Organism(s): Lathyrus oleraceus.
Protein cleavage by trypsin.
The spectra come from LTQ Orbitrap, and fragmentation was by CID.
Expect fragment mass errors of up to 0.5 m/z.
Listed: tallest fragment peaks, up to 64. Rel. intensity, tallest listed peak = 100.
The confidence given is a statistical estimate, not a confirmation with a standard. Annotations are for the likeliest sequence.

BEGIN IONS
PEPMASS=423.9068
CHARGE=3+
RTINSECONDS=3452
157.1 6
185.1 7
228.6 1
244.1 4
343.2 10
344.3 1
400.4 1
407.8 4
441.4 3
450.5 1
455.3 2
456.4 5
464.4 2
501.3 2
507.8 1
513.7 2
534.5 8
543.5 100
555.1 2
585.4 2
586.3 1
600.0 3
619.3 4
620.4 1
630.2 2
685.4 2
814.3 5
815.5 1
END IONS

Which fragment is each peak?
[(244.1, "y2"), (343.2, "y3"), (456.4, "y4"), (585.4, "y5"), (543.5, "y10 2+"), (600.0, "y11 2+"), (185.1, "b2"), (685.4, "b7"), (814.3, "b8"), (407.8, "b8 2+"), (464.4, "b9 2+"), (534.5, "y10-H2O 2+"), (157.1, "a2"), (586.3, "y5 13C"), (815.5, "b8 13C")]

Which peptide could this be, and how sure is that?
ALAKDADEIVPK
Reliability: high
Not ruled out: nothing close

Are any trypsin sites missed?
Yes: after K4 (1 in all).

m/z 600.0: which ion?
The annotation at m/z 600.0 is y11 2+, which stands for the last 11 residues (LAKDADEIVPK), charge 2+.